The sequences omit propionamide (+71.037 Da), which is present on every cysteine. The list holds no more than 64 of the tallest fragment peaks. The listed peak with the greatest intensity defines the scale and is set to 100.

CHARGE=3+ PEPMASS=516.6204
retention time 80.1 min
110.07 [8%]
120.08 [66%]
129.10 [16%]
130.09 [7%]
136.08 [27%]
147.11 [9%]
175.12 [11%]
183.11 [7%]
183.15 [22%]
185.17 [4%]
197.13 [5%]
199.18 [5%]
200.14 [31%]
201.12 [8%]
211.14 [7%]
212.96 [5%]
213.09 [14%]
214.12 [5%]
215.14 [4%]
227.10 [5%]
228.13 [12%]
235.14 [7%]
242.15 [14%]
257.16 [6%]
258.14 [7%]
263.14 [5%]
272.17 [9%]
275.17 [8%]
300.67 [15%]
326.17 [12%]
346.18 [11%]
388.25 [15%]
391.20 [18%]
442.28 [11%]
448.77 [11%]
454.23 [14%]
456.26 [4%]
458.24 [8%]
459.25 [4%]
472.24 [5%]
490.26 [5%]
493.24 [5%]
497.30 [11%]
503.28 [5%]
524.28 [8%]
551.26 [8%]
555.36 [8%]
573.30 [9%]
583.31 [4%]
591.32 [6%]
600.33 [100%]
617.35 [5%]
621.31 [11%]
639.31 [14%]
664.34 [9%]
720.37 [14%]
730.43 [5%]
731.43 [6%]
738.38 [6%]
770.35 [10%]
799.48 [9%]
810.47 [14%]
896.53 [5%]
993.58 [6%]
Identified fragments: 120.08 [imm F], 129.10 [y1-18], 130.09 [y1-17], 136.08 [imm Y], 147.11 [y1], 183.11 [internal-VT-18], 183.15 [internal-PI-28], 200.14 [a2], 201.12 [internal-VT], 211.14 [internal-PI], 213.09 [internal-PD], 228.13 [b2], 235.14 [internal-YV-28], 257.16 [y2-18], 258.14 [y2-17], 263.14 [internal-YV], 275.17 [y2], 300.67 [y5^2+], 346.18 [internal-TFP], 388.25 [y3], 391.20 [b3], 454.23 [internal-PDLQ], 490.26 [b4], 503.28 [y4], 573.30 [b5-18], 583.31 [y5-17], 591.32 [b5], 600.33 [y5], 720.37 [b6-18], 738.38 [b6], 810.47 [y7]
Interpretation: NLYVTFPIPDLQK
Conf.: 0.99
Formula: C74H114N16O20 | Precursor error: -0.1 ppm | Share of listed intensity explained: 67% | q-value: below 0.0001 | Organism: Bos taurus | Order not shown by the fragments: N1-L2, P7-I8
Probably mixed in: GALVNVPPPFLGLPR/3 at m/z 516.31, with 175.12 [y1], 242.15 [b3], 272.17 [y2], 442.28 [y4], 555.36 [y5], 799.48 [y7], 896.53 [y8]

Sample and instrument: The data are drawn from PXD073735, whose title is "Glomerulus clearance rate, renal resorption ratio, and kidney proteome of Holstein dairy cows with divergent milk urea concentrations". Sampled organism(s): Bos taurus. Conditions of this sample: strain: German Holstein; material: kidney cortex and medulla; medium: total mixed ration, 15% crude protein. The enzyme used for digestion was trypsin. Analysis was carried out on Q Exactive HF.